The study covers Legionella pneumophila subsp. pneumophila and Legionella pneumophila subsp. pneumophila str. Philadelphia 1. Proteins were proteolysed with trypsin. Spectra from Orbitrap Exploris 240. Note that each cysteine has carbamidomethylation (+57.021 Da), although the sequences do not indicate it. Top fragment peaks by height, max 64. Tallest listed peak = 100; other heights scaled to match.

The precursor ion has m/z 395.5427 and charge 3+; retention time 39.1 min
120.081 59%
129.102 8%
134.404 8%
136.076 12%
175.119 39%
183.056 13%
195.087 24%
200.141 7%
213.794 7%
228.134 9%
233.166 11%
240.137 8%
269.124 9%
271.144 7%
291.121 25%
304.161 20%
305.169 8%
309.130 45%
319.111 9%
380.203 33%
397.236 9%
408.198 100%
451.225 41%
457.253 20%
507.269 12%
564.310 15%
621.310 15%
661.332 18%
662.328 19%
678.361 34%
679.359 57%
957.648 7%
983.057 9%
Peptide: HGNVVNLFER (very strong)
Modified residues: none | Theoretical neutral mass: 1183.6098 Da | Share of listed intensity explained: 69% | Bonds covered: 8 of 9 | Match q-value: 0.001 | Source protein: Biotin carboxylase (lpg1829, Q5ZUG9) | Residues: 241-250 | Organism: Legionella pneumophila | Neutral mass: 1183.606 Da | Cleavage: one end was not made by the enzyme
Peaks accounted for:
120.081	F immonium
175.119	y(1)
195.087	b(2)
200.141	internal NL-CO
228.134	internal NL
291.121	b(3)-H2O
304.161	y(2)
309.130	b(3)
380.203	a(4)
408.198	b(4)
451.225	y(3)
507.269	b(5)
564.310	y(4)
621.310	b(6)
661.332	y(5)-NH3
678.361	y(5)